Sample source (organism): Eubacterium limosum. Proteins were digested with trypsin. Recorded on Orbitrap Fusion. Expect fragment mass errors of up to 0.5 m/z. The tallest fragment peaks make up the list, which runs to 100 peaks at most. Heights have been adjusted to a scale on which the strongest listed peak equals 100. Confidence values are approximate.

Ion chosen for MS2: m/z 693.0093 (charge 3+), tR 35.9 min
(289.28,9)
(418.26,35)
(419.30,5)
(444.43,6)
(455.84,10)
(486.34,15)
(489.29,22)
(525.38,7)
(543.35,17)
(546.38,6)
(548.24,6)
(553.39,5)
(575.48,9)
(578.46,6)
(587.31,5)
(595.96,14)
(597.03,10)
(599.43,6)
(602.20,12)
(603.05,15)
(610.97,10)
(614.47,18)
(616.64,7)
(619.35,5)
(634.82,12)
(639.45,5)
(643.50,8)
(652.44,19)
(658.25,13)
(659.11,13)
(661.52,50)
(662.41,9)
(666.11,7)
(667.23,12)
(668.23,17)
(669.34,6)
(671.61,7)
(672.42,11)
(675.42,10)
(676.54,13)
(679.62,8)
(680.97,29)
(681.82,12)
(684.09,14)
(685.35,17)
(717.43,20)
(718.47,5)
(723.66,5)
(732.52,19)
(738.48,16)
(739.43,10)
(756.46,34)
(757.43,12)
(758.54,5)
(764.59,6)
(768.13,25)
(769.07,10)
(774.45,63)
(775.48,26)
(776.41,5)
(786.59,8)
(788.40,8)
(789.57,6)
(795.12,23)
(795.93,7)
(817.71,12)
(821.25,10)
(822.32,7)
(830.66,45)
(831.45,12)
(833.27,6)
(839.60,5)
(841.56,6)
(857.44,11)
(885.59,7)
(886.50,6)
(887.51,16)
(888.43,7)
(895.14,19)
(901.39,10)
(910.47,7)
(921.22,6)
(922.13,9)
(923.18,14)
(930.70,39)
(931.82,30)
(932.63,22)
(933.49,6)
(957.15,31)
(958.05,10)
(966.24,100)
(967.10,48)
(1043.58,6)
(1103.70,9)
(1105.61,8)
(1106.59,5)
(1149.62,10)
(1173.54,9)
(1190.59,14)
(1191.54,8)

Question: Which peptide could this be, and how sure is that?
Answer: {"TLNDVAAATADM(ox)LGDLAEAAK": "99%"}

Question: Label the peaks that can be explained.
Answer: 289.28 (y3), 418.26 (y4), 489.29 (y5), 717.43 (y7), 774.45 (y8), 887.51 (y9), 1149.62 (y11), 575.48 (y11²⁺), 610.97 (y12²⁺), 661.52 (y13²⁺), 732.52 (y15²⁺), 768.13 (y16²⁺), 817.71 (y17²⁺), 543.35 (b5), 614.47 (b6), 685.35 (b7), 756.46 (b8), 857.44 (b9), 1043.58 (b11), 1190.59 (b12), 595.96 (b12²⁺), 680.97 (b14²⁺), 795.12 (b16²⁺), 830.66 (b17²⁺), 895.14 (b18²⁺), 930.70 (b19²⁺), 966.24 (b20²⁺), 525.38 (b5-H2O), 910.47 (b10-H2O), 455.84 (b10-H2O²⁺), 643.50 (b13-H2O²⁺), 957.15 (b20-H2O²⁺), 652.44 (b13²⁺ or y13-H2O²⁺), 738.48 (b15²⁺ or b8-H2O), 419.30 (y4+i), 718.47 (y7+i), 775.48 (y8+i), 888.43 (y9+i), 1191.54 (b12+i)

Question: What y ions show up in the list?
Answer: y3, y4, y5, y7, y8, y9, y11, y12, y13, y15, y16 and y17.

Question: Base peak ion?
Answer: The identity of the m/z 966.24 peak is b20²⁺: the first 20 residues (TLNDVAAATADMLGDLAEAA), charge 2+.